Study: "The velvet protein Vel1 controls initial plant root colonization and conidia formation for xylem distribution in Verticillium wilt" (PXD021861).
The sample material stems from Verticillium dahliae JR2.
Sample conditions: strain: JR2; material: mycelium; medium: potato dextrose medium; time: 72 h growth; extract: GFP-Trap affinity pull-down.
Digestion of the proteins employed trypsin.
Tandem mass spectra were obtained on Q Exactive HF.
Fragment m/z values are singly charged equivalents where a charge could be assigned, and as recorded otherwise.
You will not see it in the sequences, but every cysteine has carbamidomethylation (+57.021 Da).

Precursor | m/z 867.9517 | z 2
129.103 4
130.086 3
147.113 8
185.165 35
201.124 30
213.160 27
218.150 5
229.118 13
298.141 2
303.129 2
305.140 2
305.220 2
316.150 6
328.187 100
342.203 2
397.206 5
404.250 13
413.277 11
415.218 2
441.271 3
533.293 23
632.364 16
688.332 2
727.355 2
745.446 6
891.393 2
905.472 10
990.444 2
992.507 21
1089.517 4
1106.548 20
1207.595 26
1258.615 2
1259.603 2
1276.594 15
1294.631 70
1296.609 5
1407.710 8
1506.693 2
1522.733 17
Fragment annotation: [(328.187, "b3"), (1294.631, "y12"), (185.165, "a2"), (201.124, "y2-NH3"), (213.160, "b2"), (1207.595, "y11"), (533.293, "y5"), (992.507, "y9"), (1106.548, "y10"), (1522.733, "y14"), (632.364, "y6"), (229.118, "LD internal"), (404.250, "y4"), (413.277, "a4"), (905.472, "y8"), (1407.710, "y13"), (147.113, "y1"), (745.446, "y7"), (316.150, "DIS internal"), (218.150, "y2"), (1089.517, "y10-NH3"), (129.103, "y1-H2O"), (441.271, "b4"), (130.086, "y1-NH3"), (415.218, "VEVS internal"), (342.203, "LDI internal"), (298.141, "DIS-H2O internal"), (303.129, "STN internal")]
Best candidate: VLDISTNSCIVEVSAK, confident, 99%
Mods: only the fixed ones
Precursor mass error: +1.1 ppm
Protein's organism: Verticillium dahliae
Order taken from the database: V1-L2, V13-S14